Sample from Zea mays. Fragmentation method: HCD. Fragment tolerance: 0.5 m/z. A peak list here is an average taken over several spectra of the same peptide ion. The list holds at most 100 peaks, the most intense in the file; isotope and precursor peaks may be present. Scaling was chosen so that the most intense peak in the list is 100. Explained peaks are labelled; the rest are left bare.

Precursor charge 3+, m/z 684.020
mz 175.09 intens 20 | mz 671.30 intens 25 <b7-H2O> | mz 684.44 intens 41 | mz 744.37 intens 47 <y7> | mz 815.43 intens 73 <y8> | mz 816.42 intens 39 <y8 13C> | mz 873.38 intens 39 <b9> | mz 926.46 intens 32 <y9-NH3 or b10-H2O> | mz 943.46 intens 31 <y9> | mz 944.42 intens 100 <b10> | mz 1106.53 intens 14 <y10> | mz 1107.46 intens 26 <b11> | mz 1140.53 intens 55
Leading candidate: KDAADSTLAAYQAAQDIAVK
Match confidence: 0.90
Modifications: none
Formula: C88H144N24O32
Calculated monoisotopic mass: 2049.0378 Da
Backbone bonds with an ion: 5 of 19
Order taken from the database: K1-A9, A14-K20